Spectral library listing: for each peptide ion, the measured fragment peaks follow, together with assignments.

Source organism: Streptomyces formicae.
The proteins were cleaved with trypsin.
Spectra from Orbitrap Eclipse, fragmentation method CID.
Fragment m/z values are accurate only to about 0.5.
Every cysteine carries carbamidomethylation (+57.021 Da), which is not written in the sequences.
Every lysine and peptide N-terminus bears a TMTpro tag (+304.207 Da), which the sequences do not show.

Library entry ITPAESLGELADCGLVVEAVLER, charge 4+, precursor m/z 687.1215
304.17 | 280 [y2]
390.30 | 83 [a1]
408.24 | 81
408.78 | 109
417.25 | 329 [y3]
418.31 | 378 [b1]
443.32 | 293
443.83 | 97
452.24 | 181
499.80 | 616
500.34 | 317
501.24 | 82
508.81 | 377
509.37 | 144
516.37 | 270 [y4]
517.31 | 128
519.40 | 419 [b2]
537.31 | 340
537.84 | 149
587.40 | 294 [y5]
588.35 | 111 [y5 isotope]
601.79 | 506
602.31 | 265
616.33 | 104 [b3]
644.41 | 267
658.42 | 571
658.93 | 223
659.46 | 619
669.34 | 152
693.93 | 196 [b11++]
694.48 | 133
715.84 | 209 [y13++]
716.45 | 699 [y6]
717.47 | 132 [y6 isotope]
744.25 | 180
772.38 | 144 [y14++]
773.01 | 225
777.11 | 172
777.64 | 265
814.70 | 265
815.43 | 801 [y7]
816.51 | 318
836.86 | 100
837.37 | 165
844.43 | 81
859.92 | 83 [b14++]
865.44 | 857
865.93 | 999 [y16++]
866.44 | 442
867.00 | 129
885.55 | 282 [b6-H2O]
886.53 | 107 [b6-H2O isotope]
903.52 | 133 [b6]
914.54 | 169 [y8]
915.48 | 209
916.47 | 258 [b15++]
917.00 | 184
917.50 | 100
965.97 | 198
966.50 | 232 [b16++]
967.04 | 106
1014.50 | 117
1015.48 | 96
1016.69 | 91
Confidence: near certain, 99%

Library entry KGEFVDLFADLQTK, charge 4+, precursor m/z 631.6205
322.65 | 17
323.20 | 24
331.68 | 42
332.11 | 12
334.06 | 19
340.68 | 26
341.15 | 12
379.71 | 12
388.27 | 45
388.76 | 21
445.77 | 20
451.33 | 246 [y1]
452.29 | 48 [y1 isotope]
453.26 | 12
466.58 | 19
466.94 | 16
515.63 | 121
516.01 | 37
516.34 | 37
539.31 | 75
539.76 | 44
552.41 | 215 [y2]
552.90 | 12
553.42 | 46
577.63 | 60
577.96 | 38
578.27 | 18
579.52 | 33
579.99 | 14
585.30 | 26
585.88 | 15
615.62 | 264
618.65 | 25
623.08 | 999
623.99 | 13
642.79 | 17
643.36 | 21
645.37 | 28
657.19 | 14
658.35 | 37
662.43 | 98 [y3-H2O]
663.41 | 33
671.72 | 13
680.44 | 68 [y3]
681.45 | 22 [y3 isotope]
686.03 | 129
691.99 | 667
699.01 | 13
699.47 | 106 [b7++]
699.99 | 56
700.59 | 15
772.96 | 49 [b8++]
773.51 | 61
808.49 | 65 [b9++]
808.91 | 30
809.30 | 28
865.94 | 327 [b10++ or y12++]
866.58 | 342
867.40 | 24
922.50 | 91 [b11++]
923.03 | 83
923.58 | 33
984.52 | 21
987.48 | 12
Confidence: near certain, 99%

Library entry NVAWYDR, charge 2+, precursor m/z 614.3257
175.10 | 63 [y1]
375.09 | 63
376.29 | 45
404.30 | 159
405.24 | 59
419.24 | 80 [b1]
436.19 | 117 [y3-NH3]
451.32 | 129
452.32 | 37
453.26 | 57 [y3]
505.26 | 41
518.29 | 122 [b2]
518.67 | 49
522.28 | 56
553.71 | 70
561.29 | 36 [a3]
561.74 | 128
562.28 | 105
579.28 | 736
587.82 | 66
588.31 | 152
589.34 | 242 [b3]
592.50 | 41
593.30 | 144
596.24 | 71
600.33 | 57
602.59 | 40
605.27 | 260 [p-H2O++]
605.81 | 178
639.22 | 49 [y4]
651.78 | 38
710.40 | 93 [y5]
737.78 | 47
738.32 | 76
738.65 | 70
739.03 | 41
768.26 | 38
775.39 | 264 [b4]
777.61 | 44
809.36 | 84 [y6]
823.45 | 96
824.51 | 179
825.28 | 48
842.42 | 42
842.94 | 96
843.40 | 126
844.01 | 64
906.48 | 40
923.52 | 54
938.48 | 126 [b5]
998.56 | 162
1053.49 | 999 [b6]
1054.41 | 104 [b6 isotope]
1054.84 | 38
1066.51 | 156
1067.55 | 634
1068.54 | 309
1069.56 | 359
1070.53 | 668
1071.55 | 690
1072.52 | 769
1073.51 | 588
1098.40 | 38
1100.50 | 50
Confidence: near certain, 99%